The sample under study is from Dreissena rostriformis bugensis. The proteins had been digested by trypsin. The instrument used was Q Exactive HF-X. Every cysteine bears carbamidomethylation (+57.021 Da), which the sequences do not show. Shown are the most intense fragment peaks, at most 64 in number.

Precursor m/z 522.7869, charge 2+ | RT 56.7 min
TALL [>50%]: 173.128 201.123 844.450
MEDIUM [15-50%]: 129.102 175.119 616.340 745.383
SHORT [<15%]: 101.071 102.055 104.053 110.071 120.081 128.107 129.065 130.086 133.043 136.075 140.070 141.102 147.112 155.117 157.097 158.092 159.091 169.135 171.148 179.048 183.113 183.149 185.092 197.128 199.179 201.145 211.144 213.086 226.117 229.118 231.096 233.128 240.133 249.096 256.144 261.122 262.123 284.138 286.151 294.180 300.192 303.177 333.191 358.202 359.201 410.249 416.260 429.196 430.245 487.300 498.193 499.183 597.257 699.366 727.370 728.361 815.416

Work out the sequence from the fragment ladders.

At charge 2+, a precursor m/z of 522.7869 gives a neutral mass of 1043.559 Da.

Reading from the C-terminal end, the y series starts at water plus a proton (19.018):
y1 175.119: +156.101 = R
y2 303.177: +128.058 = Q
y3 416.260: +113.083 = L/I
y4 487.300: +71.040 = A
y5 616.340: +129.040 = E
y6 745.383: +129.043 = E
y7 844.450: +99.067 = V
MH+ minus the last y ion: 200.12 = a mass that would fit L/I + S, or T + V

The b series goes from the N-terminus, and its starting value is a proton (1.007):
b2 201.123: +200.116 = a mass that would fit L/I + S, or T + V
b3 300.192: +99.069 = V

Sequence with mass gaps: [200.116 Da]VEEALQR. L = Leu or Ile.

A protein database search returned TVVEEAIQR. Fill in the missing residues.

- TV: calculated 200.116, observed 200.116
Its calculated mass is 1043.561 Da, and the precursor gives 1043.559.

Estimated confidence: very strong
Explained peaks:
imm(Q) 101.071
imm(E) 102.055
y1-NH3 158.092
a2 173.128
y1 175.119
b2-H2O 183.113
b2 201.123
internal VE 229.118
y2-NH3 286.151
b3 300.192
y2 303.177
y3 416.260
internal VEEA 429.196
y4 487.300
y5 616.340
y6-H2O 727.370
y6-NH3 728.361
y6 745.383
y7 844.450